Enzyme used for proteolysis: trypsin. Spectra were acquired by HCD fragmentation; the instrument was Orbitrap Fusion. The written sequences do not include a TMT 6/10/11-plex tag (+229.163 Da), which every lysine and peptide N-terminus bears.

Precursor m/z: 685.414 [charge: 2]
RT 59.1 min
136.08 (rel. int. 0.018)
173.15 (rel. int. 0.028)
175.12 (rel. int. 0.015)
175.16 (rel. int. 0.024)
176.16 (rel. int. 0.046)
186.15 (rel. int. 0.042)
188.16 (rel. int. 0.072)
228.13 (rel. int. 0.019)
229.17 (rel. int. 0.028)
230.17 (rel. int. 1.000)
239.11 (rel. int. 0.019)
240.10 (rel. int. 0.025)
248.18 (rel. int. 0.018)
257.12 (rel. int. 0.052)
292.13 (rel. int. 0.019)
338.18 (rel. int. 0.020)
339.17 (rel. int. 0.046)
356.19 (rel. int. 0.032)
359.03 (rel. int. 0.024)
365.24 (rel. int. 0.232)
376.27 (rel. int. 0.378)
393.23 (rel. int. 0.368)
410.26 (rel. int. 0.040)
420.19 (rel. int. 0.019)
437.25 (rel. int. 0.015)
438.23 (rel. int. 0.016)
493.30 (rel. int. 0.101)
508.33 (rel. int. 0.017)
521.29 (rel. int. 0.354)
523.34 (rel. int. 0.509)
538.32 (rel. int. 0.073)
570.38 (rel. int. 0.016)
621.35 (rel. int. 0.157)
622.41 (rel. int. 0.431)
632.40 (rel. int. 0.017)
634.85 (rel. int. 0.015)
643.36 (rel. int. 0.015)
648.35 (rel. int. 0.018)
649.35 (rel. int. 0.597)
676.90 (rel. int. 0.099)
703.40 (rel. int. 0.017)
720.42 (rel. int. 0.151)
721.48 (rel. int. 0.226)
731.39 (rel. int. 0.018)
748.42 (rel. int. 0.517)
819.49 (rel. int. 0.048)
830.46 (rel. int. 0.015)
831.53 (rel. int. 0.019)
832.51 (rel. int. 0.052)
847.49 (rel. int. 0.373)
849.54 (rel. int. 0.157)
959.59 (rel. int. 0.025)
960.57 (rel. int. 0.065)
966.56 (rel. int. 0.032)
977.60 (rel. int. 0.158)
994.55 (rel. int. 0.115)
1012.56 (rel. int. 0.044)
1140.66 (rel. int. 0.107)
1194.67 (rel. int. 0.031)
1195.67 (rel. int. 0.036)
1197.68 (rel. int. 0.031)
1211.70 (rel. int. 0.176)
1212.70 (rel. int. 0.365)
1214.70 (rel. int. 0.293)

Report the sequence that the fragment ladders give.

At charge 2+, a precursor m/z of 685.414 gives a neutral mass of 1368.813 Da.

Series: y; read from: C-terminus; start: water plus a proton (19.018):
y1 376.27: +357.25 = K(+229.16)
y2 523.34: +147.07 = F
y3 622.41: +99.07 = V
y4 721.48: +99.07 = V
y5 849.54: +128.06 = Q
y6 977.60: +128.06 = Q
Step from the last y ion to MH+: 392.22 = Y with the terminal +229.16

b series, N-terminal end first, starting from the mass of a proton (1.007):
b1 393.23: +392.22 = Y with the terminal +229.16
b2 521.29: +128.06 = Q
b3 649.35: +128.06 = Q
b4 748.42: +99.07 = V
b5 847.49: +99.07 = V
b6 994.55: +147.06 = F
From the last b ion to the whole peptide (MH+, less water): 357.26 = K(+229.16)

Match = YQQVVFK, mass (calc.) = 1368.817 Da.

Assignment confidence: confident, 99%
Annotated peaks:
376.27 → y_1+
523.34 → y_2+
622.41 → y_3+
721.48 → y_4+
849.54 → y_5+
977.60 → y_6+
393.23 → b_1+
521.29 → b_2+
649.35 → b_3+
748.42 → b_4+
847.49 → b_5+
994.55 → b_6+
832.51 → y_5-NH3+
960.57 → y_6-NH3+
731.39 → b_4-NH3+
830.46 → b_5-NH3+
365.24 → a_1+
493.30 → a_2+
621.35 → a_3+
720.42 → a_4+
819.49 → a_5+
966.56 → a_6+
676.90 → precursor-NH3++
228.13 → int QV
257.12 → int QQ
356.19 → int QQV
136.08 → immonium Y
230.17 → intact tag